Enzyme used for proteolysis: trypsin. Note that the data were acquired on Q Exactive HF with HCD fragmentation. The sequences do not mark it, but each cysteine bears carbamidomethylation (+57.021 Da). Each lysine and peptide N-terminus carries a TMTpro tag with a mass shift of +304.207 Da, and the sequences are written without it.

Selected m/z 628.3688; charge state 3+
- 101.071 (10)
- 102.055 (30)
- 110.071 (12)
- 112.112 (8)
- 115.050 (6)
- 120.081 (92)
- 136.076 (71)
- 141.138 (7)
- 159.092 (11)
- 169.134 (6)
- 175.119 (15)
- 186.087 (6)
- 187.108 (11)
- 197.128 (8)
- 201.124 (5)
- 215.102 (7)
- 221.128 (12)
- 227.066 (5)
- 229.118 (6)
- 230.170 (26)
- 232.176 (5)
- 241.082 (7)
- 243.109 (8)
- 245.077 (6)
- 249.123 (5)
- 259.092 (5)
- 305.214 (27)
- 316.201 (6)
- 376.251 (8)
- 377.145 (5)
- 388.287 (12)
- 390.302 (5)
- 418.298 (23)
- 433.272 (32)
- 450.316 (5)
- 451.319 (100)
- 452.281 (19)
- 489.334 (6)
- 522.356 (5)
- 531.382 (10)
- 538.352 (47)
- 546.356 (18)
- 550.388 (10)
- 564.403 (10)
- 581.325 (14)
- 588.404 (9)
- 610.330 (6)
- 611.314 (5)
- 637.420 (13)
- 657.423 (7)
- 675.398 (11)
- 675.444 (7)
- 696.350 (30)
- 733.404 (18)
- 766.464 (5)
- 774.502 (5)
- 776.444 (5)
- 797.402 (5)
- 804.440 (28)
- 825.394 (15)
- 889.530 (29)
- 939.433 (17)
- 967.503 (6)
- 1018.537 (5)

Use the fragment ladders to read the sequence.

For the precursor at m/z 628.3688 in charge state 3+, the neutral mass is 1882.085 Da.

The y ladder begins at 19.018 (water plus a proton) and is read from the C-terminus:
y1 451.319: +432.301 = K(+304.21)
y2 550.388: +99.069 = V
y3 637.420: +87.032 = S
y4 766.464: +129.044 = E
The whole peptide (MH+) lies 1116.63 above the last y ion, matching a gap of unknown composition

b ladder, starting at 1.007 for a proton, read from the N-terminus:
b1 418.298: +417.291 = L/I with the terminal +304.21
b2 531.382: +113.084 = L/I
b3 588.404: +57.022 = G
b(n) 774.502: +186.098 = tentatively W, or S + V, order unknown
b(n) 889.530: +115.028 = D

The complement of y 766.464 lies 228.11 from b 889.530: tentatively D + L/I, or E + V, or M + P, or N + N, order unknown

That gives LLG{186.098}D{228.11}ESVK; these steps do not settle the rest. Read L as L or I.

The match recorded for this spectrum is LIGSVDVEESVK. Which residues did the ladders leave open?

SV accounts for the 186.098 gap (calc. 186.100).
VE accounts for the 228.11 gap (calc. 228.111).
Whole peptide: calculated 1882.091 Da, measured 1882.085.

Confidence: very strong
Matched peaks: 102.055 is immonium E, 305.214 is whole tag, 390.302 is a1, 418.298 is b1, 451.319 is y1, 531.382 is b2, 550.388 is y2, 588.404 is b3, 637.420 is y3, 657.423 is b4-H2O, 733.404 is y11²⁺, 766.464 is y4, 774.502 is b5, 889.530 is b6